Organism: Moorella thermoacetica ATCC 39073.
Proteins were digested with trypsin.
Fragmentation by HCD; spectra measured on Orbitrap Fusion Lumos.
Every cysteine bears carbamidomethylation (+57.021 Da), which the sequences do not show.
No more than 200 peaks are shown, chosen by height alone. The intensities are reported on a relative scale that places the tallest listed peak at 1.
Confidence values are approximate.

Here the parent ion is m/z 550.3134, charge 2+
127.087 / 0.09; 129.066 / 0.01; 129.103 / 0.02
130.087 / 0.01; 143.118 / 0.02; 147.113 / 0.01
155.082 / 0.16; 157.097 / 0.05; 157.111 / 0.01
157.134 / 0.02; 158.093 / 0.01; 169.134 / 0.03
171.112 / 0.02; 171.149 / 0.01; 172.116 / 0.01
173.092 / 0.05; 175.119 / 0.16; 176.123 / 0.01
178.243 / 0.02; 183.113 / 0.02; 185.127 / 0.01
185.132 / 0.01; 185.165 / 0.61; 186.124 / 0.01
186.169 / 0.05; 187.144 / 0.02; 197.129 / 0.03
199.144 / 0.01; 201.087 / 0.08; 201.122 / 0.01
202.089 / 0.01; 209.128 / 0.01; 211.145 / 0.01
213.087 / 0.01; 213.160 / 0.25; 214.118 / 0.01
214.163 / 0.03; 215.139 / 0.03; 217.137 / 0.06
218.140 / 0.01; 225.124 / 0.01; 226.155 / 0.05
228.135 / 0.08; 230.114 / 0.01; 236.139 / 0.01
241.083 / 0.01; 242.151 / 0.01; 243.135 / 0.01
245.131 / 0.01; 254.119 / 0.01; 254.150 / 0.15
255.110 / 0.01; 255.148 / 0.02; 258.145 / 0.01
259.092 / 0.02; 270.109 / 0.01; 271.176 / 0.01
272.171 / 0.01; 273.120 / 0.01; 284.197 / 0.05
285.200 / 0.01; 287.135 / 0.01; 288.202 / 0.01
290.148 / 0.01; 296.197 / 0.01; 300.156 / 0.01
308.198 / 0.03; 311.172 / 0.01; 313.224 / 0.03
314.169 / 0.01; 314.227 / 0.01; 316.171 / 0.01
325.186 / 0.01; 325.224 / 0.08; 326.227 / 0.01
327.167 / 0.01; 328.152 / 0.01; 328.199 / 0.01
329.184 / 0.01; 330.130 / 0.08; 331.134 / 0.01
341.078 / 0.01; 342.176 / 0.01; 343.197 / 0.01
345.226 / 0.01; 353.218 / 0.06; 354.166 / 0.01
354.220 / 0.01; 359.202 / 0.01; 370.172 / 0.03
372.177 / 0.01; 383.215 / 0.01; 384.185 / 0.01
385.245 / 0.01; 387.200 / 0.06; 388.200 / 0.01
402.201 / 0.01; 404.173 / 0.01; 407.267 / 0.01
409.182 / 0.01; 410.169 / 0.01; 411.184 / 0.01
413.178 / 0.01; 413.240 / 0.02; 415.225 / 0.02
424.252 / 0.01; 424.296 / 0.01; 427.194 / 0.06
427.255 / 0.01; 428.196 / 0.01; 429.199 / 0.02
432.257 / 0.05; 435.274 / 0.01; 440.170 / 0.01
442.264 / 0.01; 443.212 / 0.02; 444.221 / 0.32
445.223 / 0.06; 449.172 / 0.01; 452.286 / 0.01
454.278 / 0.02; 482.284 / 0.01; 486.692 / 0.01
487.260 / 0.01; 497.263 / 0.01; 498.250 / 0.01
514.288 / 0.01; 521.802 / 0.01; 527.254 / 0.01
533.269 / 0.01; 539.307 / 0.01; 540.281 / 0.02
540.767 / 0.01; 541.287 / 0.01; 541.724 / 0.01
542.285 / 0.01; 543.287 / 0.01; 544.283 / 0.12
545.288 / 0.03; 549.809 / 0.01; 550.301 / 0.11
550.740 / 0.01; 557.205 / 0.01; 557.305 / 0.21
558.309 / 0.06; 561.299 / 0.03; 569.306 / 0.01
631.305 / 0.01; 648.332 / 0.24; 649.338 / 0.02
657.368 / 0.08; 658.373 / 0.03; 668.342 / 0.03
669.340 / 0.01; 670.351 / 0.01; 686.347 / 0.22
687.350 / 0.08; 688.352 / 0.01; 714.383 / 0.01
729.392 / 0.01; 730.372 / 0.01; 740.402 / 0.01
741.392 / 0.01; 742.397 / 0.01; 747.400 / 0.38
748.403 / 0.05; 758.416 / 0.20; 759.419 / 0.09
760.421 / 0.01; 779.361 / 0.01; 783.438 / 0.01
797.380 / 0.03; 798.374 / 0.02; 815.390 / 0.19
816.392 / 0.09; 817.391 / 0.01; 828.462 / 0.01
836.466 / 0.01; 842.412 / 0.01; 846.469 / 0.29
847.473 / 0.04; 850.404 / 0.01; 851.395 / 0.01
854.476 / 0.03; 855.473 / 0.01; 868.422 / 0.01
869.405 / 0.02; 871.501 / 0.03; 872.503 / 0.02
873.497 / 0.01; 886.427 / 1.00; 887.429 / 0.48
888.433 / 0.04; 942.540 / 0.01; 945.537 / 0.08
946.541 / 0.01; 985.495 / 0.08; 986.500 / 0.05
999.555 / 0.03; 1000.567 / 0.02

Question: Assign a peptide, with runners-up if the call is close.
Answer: GPVVVSESGIR, probability 0.90

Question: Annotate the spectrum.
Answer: y1 (175.119), y2 (288.202), y3 (345.226), y4 (432.257), y5 (561.299), y6 (648.332), y7 (747.400), y8 (846.469), y9 (945.537), y10++ (521.802), b2 (155.082), b3 (254.150), b4 (353.218), b5 (452.286), y1-NH3 (158.093), y2-NH3 (271.176), y3-NH3 (328.199), y6-NH3 (631.305), y7-H2O (729.392), y7-NH3 (730.372), y8-H2O (828.462), b3-H2O (236.139), a2 (127.087), a3 (226.155), a4 (325.224), int(SGI) (258.145), int(PVV) (296.197), int(VVVS) (385.245), y1 13C (176.123), a4 13C (326.227), b4 13C (354.220), y6 13C (649.338), y7 13C (748.403), y8 13C (847.473), y9 13C (946.541)
Another precursor seems to contribute: LVAEEIGPDR, charge 2, m/z 549.79; its peaks: b2 (213.160), b3 (284.197), y2 (290.148), y3 (387.200), b4 (413.240), y4 (444.221), b5 (542.285), y5 (557.305), y6 (686.347), y7 (815.390), y8 (886.427), y9 (985.495)